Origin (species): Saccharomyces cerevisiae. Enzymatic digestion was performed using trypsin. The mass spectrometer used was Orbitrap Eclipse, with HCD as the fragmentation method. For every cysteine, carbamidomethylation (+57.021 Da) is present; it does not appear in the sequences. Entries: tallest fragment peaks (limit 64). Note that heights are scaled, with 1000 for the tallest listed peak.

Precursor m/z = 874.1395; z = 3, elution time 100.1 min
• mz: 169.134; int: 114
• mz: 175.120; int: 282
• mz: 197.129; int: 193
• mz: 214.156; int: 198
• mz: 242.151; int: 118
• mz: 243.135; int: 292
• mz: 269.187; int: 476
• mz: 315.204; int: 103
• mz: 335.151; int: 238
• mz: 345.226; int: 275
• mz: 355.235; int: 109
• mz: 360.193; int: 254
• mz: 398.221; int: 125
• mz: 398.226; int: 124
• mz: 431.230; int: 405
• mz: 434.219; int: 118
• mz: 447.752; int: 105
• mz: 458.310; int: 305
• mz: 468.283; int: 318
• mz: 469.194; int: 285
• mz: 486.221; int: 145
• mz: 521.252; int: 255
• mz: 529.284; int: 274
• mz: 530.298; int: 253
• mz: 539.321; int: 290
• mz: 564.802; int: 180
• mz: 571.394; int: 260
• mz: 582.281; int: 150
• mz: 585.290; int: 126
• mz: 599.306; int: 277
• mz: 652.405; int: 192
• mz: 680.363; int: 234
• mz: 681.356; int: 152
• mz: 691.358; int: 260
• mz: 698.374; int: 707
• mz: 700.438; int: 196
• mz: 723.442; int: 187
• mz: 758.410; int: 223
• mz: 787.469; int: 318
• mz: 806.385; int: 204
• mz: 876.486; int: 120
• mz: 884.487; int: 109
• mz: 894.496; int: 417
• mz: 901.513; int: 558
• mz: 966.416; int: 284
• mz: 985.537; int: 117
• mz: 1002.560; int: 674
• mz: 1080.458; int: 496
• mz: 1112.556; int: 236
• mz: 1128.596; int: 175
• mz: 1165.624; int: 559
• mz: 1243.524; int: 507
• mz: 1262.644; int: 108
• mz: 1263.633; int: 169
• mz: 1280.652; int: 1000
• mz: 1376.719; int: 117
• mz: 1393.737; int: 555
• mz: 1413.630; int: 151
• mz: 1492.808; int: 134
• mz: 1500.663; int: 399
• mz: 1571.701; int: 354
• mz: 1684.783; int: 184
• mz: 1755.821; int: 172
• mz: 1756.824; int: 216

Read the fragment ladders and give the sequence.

A precursor at m/z 874.1395 with charge 3+ means a neutral mass of 2619.397 Da.

Here is the y series, read from the C-terminus and starting from water plus a proton (19.018):
y1 175.120: +156.102 = R
y 345.226: +170.106 = a gap that may be A + V, or G + L/I (this step gives no order)
y 458.310: +113.084 = L/I
y 571.394: +113.084 = L/I
y 700.438: +129.044 = E
y 787.469: +87.031 = S
y 901.513: +114.044 = N
y 1002.560: +101.047 = T
y 1165.624: +163.064 = Y
y 1280.652: +115.028 = D
y 1393.737: +113.085 = L/I
y 1492.808: +99.071 = V
What remains between the final y ion and the whole peptide (MH+)? 1127.60 = a gap, not read here

For the b series, read from the N-terminus and start from a proton (1.007):
b2 242.151: +241.144 = a gap that may be L/I + Q (this step gives no order)
b4 486.221: +244.070 = a gap that may be D + E, or M(+15.99) + P (this step gives no order)
b5 599.306: +113.085 = L/I
b6 698.374: +99.068 = V
b8 894.496: +196.122 = a gap that may be P + V (this step gives no order)
b10 1128.596: +234.100 = a gap that may be A + Y, or F + S, or H + P (this step gives no order)

Combined: [gap 241.144][gap 244.070]LV[gap 196.122][gap 234.100]VLDYTNSELL[gap 170.106]R. These steps give only the mass of each gap. Mass does not tell L from I, so L stands for either.

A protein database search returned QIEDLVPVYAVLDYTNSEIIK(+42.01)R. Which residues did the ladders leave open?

Gap 241.144 -> QI (241.143)
Gap 244.070 -> ED (244.070)
Gap 196.122 -> PV (196.121)
Gap 234.100 -> YA (234.100)
Gap 170.106 -> K(+42.01) (170.106)
The peptide's calculated mass is 2619.380 Da.

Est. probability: 0.99
Labelled peaks: y1 +R at 175.120, y2 +K(+42.01) at 345.226, y3 +I at 458.310, y4 +I at 571.394, y5 +E at 700.438, y6 +S at 787.469, y7 +N at 901.513, y8 +T at 1002.560, y9 +Y at 1165.624, y10 +D at 1280.652, y11 +L at 1393.737, y12 +V at 1492.808, b2 +QI at 242.151, b4 +ED at 486.221, b5 +L at 599.306, b6 +V at 698.374, b8 +PV at 894.496, b10 +YA at 1128.596, y7-NH3 at 884.487, y8-NH3 at 985.537, y10-H2O at 1262.644, y10-NH3 at 1263.633, y11-NH3 at 1376.719, b4-NH3 at 469.194, b5-NH3 at 582.281, b6-H2O at 680.363, b8-H2O at 876.486, a2 at 214.156, int. VP-CO at 169.134, int. VP at 197.129, int. IE at 243.135, int. PVY at 360.193, int. PVYA at 431.230, int. PVYAV at 530.298